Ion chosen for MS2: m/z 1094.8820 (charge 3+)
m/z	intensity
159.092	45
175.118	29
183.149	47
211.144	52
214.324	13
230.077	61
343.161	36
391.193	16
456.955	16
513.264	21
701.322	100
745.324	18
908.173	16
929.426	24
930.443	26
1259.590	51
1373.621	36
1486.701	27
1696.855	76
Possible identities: {"DNLLGISWVDSSWIPILNSGSVLDYFSER": "90%"}
Elemental formula: C150H224N36O47; Calculated monoisotopic mass: 3281.6245 Da; Error: -0.1 ppm; Source protein: Mediator of RNA polymerase II transcription subunit 6 (MED6, O75586); Position in protein: 8-36; Taxon: Homo sapiens; Measured neutral mass: 3281.624 Da; Order not shown by the fragments: D1-N2, L4-G5, I6-I14, P15-I16, S19-V22, L23-D24, Y25-F26, S27-E28
Assigned peaks:
y1	175.12
y3	391.19
y5	701.32
y7	929.43
y11	1259.59
y12	1373.62
y13	1486.70
y15	1696.86
b2	230.08
b3	343.16
b5	513.26
IP-CO internal	183.15
IP internal	211.14
imm W	159.09

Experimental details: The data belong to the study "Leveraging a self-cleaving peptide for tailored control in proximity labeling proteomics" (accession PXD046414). The sample was obtained from Homo sapiens. Sample conditions: material: cells; extract: streptavidin pull-down of biotinylated proteins. Protease: trypsin. Instrument for these spectra: Q Exactive HF. Peaks come from MaxQuant's processed lists, in which most multiply charged fragments are given as 1+.